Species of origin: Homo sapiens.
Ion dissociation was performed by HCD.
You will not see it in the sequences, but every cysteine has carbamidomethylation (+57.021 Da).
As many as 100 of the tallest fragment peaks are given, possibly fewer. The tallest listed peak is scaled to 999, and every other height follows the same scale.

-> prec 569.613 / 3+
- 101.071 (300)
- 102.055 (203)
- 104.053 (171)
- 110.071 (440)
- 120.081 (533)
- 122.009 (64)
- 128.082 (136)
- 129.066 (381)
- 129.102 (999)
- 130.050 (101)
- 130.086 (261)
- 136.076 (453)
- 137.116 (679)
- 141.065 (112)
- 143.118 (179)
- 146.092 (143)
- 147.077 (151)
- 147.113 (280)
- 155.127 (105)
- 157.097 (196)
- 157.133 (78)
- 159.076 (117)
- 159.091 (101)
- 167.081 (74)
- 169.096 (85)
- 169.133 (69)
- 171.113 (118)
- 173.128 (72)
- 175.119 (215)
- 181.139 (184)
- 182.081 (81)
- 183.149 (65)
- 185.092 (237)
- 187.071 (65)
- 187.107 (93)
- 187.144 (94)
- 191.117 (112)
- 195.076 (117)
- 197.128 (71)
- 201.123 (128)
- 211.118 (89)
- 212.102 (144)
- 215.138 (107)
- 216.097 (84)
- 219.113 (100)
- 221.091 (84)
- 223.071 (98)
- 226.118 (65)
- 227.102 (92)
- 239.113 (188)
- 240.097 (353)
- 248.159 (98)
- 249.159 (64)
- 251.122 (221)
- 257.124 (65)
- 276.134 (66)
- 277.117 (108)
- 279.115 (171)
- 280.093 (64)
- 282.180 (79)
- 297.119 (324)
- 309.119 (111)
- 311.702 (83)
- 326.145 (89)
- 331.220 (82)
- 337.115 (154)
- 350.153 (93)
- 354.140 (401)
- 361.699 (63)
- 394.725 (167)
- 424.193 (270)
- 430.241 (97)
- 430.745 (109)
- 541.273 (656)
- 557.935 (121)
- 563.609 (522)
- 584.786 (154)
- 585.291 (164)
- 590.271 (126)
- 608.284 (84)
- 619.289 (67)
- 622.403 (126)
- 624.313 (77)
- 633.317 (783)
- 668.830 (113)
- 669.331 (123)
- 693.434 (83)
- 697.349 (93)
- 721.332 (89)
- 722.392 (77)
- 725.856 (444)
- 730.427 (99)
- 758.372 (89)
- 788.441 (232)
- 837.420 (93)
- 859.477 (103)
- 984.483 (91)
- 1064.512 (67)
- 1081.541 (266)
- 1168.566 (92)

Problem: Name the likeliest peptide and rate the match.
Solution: QQGGAPSPFDRNFGTK [very high]

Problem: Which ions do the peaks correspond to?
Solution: a1 (101.071) | immonium F (120.081) | y1-H2O (129.102) | y1-NH3 (130.086) | y1 (147.113) | GAP internal (226.118) | b2-H2O (239.113) | b2-NH3 (240.097) | y2 (248.159) | b2 (257.124) | b3-NH3 (297.119) | b4-NH3 (354.140) | y6++ (361.699) | b5-H2O (424.193) | y9++ (541.273) | precursor-H2O+++ (563.609) | y10++ (584.786) | y10++ 13C (585.291) | b7-H2O (608.284) | b12-H2O++ (619.289) | y11-H2O++ (624.313) | y11++ (633.317) | y12++ (668.830) | y12++ 13C (669.331) | y13++ (697.349) | b14-H2O++ (721.332) | y6 (722.392) | y14++ (725.856) | y7 (837.420) | y8 (984.483) | y9-NH3 (1064.512) | y9 (1081.541) | y10 (1168.566)

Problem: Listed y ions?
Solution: y1, y2, y6, y7, y8, y9, y10, y11, y12, y13 and y14.